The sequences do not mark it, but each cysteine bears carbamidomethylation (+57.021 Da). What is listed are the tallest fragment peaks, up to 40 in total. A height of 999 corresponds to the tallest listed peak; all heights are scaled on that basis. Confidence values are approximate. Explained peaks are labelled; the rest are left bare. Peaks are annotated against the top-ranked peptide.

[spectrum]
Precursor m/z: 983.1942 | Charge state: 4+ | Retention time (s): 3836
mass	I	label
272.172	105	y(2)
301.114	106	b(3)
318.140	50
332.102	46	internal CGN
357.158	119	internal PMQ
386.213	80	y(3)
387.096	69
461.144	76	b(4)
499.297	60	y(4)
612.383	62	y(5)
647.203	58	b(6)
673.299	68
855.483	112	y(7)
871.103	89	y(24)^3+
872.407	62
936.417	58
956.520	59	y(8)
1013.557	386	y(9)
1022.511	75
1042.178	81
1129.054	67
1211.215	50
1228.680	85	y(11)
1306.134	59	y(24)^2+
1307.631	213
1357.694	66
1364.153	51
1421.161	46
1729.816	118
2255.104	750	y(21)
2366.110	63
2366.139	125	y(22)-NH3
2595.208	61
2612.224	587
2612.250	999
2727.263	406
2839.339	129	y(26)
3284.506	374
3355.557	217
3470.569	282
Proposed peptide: GDQCDACGNLLDPMQPDKNAAGEDESKGTGWLINPR
Posterior probability: 0.90
PTMs: only the fixed ones; Elemental formula: C161H253N49O60S3; Precursor error: +1.6 ppm; Bonds covered: 14 of 35; Neutral mass: 3928.748 Da; Order not shown by the fragments: G1-Q3, D5-A6, C7-L10, L11-D12, P13-Q15, P16-E25, S26-K27, G30-W31, P35-R36

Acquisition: Material from Sordaria macrospora was analysed. Experimental condition: strain: R19027 (wild type); genotype: wild type; genome: PRJNA391581; material: mycelium; time: 7 days; medium: BMM liquid medium; method: trypsin digestion, pH 8. Enzyme: trypsin.